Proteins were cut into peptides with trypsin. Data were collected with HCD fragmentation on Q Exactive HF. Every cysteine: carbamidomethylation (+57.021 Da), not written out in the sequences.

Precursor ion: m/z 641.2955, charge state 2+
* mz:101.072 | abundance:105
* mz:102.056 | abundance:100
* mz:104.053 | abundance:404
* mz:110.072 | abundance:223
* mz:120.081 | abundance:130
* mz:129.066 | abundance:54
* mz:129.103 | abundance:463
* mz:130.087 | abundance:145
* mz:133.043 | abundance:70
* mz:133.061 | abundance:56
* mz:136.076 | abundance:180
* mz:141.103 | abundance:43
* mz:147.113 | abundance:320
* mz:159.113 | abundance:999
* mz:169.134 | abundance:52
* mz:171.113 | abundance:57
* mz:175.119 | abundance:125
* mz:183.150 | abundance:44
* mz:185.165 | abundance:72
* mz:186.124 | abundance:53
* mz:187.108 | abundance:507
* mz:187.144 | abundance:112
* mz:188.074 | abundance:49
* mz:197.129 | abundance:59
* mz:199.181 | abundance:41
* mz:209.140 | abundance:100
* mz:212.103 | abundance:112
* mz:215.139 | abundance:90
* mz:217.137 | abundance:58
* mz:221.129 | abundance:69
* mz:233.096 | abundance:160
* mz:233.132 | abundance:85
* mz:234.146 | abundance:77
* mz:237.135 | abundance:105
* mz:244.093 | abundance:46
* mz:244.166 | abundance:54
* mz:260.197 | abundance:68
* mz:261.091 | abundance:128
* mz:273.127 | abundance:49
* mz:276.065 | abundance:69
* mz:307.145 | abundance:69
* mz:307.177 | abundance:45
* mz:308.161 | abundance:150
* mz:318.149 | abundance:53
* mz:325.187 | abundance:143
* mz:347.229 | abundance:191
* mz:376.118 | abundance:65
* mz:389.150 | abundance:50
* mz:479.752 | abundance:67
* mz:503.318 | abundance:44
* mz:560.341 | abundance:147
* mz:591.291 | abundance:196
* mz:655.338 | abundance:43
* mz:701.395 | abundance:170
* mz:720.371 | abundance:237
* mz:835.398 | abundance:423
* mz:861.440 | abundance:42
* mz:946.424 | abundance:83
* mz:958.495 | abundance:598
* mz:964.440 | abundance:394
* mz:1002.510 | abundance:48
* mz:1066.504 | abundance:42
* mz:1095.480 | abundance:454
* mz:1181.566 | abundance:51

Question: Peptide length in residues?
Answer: It has 12 residues.

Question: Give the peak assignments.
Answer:
a2 159.113
b2 187.108
y1-H2O 129.103
y10 1095.480
y8 835.398
M immonium 104.053
y9 964.440
y1 147.113
y7 720.371
y3 347.229
int. ME-CO 233.096
y6 560.341
y1-NH3 130.087
int. ME 261.091
E immonium 102.056
y9-H2O 946.424
C(cam) immonium 133.043
int. DC 276.065
y2 260.197
int. MED 376.118
b3 318.149
y5 503.318

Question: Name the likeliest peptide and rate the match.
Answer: SVMEDCGGVSIK - confident, 99%

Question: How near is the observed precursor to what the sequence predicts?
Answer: A theoretical m/z of 641.2943 puts the error at +1.9 ppm.

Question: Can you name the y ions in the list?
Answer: y1, y2, y3, y5, y6, y7, y8, y9 and y10.

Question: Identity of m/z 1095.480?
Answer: At m/z 1095.480: y10, corresponding to the last 10 residues (MEDCGGVSIK), charge 1+.